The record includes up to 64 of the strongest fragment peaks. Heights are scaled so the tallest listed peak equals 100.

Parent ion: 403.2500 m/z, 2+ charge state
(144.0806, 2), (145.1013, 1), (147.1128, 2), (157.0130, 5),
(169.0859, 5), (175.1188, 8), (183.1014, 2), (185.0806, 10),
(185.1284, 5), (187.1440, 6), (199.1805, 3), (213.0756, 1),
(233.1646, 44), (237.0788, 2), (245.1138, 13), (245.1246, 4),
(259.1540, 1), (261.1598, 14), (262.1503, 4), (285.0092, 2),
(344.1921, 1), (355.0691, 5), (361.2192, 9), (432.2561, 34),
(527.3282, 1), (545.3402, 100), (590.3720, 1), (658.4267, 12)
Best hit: FLLAVSR, probability 0.50; FILAVSR, probability 0.50
The sequence fits with Ile and with Leu.
Precursor neutral mass: 804.485 Da
Fragment annotation for the first candidate:
| m/z | ion |
|---|---|
| 545.3402 | y5 |
| 233.1646 | a2 |
| 432.2561 | y4 |
| 261.1598 | b2 |
| 658.4267 | y6 |
| 361.2192 | y3 |
| 175.1188 | y1 |
| 185.1284 | internal LA |
| 245.1246 | y2-NH3 |
| 262.1503 | y2 |
| 344.1921 | y3-NH3 |
| 527.3282 | y5-H2O |

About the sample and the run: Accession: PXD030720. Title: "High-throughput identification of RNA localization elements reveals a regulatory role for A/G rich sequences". The biological material was derived from Mus musculus. Sample details: material: RNA pull-down eluate from differentiated neuronal cell lysate; extract: desthiobiotinylated RNA affinity purification. Digestion enzyme: trypsin. Instrument | Q Exactive HF. Fragments with a clear isotope pattern were recalculated as singly charged ions.